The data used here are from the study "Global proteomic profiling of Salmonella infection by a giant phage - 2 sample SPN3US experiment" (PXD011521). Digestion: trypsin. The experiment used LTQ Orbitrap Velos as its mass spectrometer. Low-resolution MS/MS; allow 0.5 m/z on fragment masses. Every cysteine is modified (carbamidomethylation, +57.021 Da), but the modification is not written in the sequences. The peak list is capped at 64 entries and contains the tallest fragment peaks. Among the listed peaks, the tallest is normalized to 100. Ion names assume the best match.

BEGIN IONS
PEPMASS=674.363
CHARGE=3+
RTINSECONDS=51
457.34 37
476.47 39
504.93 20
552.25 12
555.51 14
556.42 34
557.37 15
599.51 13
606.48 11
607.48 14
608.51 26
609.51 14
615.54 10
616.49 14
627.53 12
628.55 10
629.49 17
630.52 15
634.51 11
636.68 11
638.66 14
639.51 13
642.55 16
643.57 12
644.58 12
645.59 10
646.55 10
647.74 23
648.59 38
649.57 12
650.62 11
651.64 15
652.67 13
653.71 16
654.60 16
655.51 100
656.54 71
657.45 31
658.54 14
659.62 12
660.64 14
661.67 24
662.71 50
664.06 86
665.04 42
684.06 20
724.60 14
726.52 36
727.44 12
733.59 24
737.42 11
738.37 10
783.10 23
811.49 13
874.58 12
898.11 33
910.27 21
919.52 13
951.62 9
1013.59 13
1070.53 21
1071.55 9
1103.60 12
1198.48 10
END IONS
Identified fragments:
y4	457.34
y5 +V	556.42
y6 +V	655.51
y7 +A	726.52
y9 +PQ	951.62
y9++	476.47
y10++ +G	504.93
y11++ +T	555.51
y18++	898.11
b8	811.49
b10 +TT	1013.59
b11 +G	1070.53
b13++ +PQ	648.59
b14++ +A	684.06
b15++ +V	733.59
b16++ +V	783.10
b15-H2O++	724.60
y5 iso1	557.37
y7 iso1	727.44
b11 iso1	1071.55
Sequence: LLAAM(+15.99)HGTTTGPQAVVPNVK (prob. 99%)
Mods: oxidation on M5; Formula: C88H149N25O27S; Monoisotopic mass: 2020.0775 Da; Matched intensity: 39%; Order taken from the database: A3-T8, P12-Q13, P17-K20